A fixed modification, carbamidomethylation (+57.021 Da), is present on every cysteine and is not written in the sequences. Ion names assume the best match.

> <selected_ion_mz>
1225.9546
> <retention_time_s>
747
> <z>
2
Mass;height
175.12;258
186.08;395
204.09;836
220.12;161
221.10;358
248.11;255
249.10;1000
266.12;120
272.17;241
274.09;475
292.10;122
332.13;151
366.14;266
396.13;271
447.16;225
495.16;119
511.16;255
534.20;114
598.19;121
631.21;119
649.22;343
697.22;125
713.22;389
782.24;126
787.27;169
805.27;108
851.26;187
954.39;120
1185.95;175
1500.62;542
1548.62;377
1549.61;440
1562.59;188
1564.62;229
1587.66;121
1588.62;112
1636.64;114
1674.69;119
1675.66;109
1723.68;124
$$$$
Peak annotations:
* 175.12 = y(1)
* 1564.62 = y(13)
* 249.10 = b(2)
* 396.13 = b(3)
* 511.16 = b(4)
* 598.19 = b(5)
* 713.22 = b(6)
* 954.39 = y(7)-CH4SO
* 1500.62 = y(13)-CH4SO
* 1587.66 = y(14)-CH4SO
* 1674.69 = y(15)-CH4SO
* 332.13 = b(3)-CH4SO
* 447.16 = b(4)-CH4SO
* 534.20 = b(5)-CH4SO
* 649.22 = b(6)-CH4SO
* 782.24 = b(7)-H2O
* 221.10 = a(2)
ID: (-17.03)-QHM(+15.99)DSDSSPSSSSTYCNQM(+15.99)MR (prob. 0.45) / (-17.03)-QHM(+15.99)DSDSSPSSSSTYCNQMM(+15.99)R (prob. 0.40)
Positional isomers that this scan does not fully resolve.
Protein: Ribonuclease pancreatic (RNASE1, P07998)
Position in protein: 39-59
Measured neutral mass: 2449.895 Da

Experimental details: Sample source (organism): Homo sapiens. Protease used: trypsin. Precursors were fragmented using HCD; instrument: Q Exactive.